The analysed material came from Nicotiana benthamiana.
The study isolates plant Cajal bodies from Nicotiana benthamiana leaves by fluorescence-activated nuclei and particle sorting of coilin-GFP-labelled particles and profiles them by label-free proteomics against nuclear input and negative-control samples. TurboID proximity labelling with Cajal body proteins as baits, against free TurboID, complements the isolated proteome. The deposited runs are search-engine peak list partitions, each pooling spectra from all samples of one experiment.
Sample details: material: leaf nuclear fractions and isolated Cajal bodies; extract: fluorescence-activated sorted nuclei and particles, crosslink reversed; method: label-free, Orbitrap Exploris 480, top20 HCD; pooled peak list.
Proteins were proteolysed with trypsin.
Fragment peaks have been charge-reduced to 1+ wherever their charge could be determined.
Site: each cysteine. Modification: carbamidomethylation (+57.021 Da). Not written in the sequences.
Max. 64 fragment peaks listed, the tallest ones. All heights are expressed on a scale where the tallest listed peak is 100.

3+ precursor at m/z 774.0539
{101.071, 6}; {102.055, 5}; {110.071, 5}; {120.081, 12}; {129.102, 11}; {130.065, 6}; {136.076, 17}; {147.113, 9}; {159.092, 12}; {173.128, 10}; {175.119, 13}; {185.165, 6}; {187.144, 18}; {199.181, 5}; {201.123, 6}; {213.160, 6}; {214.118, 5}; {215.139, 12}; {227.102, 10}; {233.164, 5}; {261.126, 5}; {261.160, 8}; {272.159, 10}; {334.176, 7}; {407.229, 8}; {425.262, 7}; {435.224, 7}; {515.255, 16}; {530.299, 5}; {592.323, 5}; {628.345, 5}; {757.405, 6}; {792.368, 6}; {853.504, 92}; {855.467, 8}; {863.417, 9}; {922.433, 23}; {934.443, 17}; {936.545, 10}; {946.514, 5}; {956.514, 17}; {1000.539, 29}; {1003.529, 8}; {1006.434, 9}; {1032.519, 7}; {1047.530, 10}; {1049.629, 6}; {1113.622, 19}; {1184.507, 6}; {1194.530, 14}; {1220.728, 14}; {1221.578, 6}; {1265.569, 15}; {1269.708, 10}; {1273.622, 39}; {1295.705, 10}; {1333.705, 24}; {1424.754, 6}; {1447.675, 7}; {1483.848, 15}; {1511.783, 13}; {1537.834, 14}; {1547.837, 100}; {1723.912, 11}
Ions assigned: 175.119: y1; 515.255: y5; 628.345: y6; 855.467: y8; 956.514: y9; 1194.530: b10; 1265.569: b11; 1447.675: b13-H2O; 101.071: imm. Q; 102.055: imm. E; 120.081: imm. F; 136.076: imm. Y
Candidates:
1. (+26)-FEEKDGIDYAAVTVQLPGGER | 30%
2. none of these | 70%
Observed mass: 2319.140 Da